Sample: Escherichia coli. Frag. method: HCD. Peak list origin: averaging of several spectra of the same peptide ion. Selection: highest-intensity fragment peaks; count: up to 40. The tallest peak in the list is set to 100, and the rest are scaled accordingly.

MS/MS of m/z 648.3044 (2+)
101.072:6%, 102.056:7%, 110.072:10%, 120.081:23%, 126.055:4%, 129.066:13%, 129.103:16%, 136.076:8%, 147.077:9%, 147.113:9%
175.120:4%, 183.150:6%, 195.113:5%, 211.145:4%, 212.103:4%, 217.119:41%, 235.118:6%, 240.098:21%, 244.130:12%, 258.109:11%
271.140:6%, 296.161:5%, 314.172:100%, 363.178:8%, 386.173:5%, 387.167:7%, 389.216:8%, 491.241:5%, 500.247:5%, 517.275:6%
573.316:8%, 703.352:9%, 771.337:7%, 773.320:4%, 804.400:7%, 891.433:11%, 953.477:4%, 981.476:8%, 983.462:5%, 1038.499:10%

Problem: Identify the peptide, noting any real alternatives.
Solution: EQFSTWQNQK (very strong, 99%)

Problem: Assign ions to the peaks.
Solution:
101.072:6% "imm(Q)", 102.056:7% "a1", 110.072:10% "unassigned", 120.081:23% "imm(F)", 126.055:4% "unassigned", 129.066:13% "unassigned", 129.103:16% "y1-H2O", 136.076:8% "unassigned", 147.077:9% "unassigned", 147.113:9% "y1"
175.120:4% "unassigned", 183.150:6% "unassigned", 195.113:5% "unassigned", 211.145:4% "unassigned", 212.103:4% "unassigned", 217.119:41% "unassigned", 235.118:6% "unassigned", 240.098:21% "b2-H2O", 244.130:12% "unassigned", 258.109:11% "b2"
271.140:6% "unassigned", 296.161:5% "unassigned", 314.172:100% "unassigned", 363.178:8% "unassigned", 386.173:5% "unassigned", 387.167:7% "b3-H2O", 389.216:8% "y3", 491.241:5% "unassigned", 500.247:5% "y4-NH3", 517.275:6% "y4"
573.316:8% "unassigned", 703.352:9% "y5", 771.337:7% "unassigned", 773.320:4% "unassigned", 804.400:7% "y6", 891.433:11% "y7", 953.477:4% "unassigned", 981.476:8% "unassigned", 983.462:5% "unassigned", 1038.499:10% "y8"

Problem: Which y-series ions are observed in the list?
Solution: y1, y3, y4, y5, y6, y7 and y8.

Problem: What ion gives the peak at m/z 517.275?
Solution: The peak at m/z 517.275 comes from y4, that is, the last 4 residues (QNQK), charge 1+.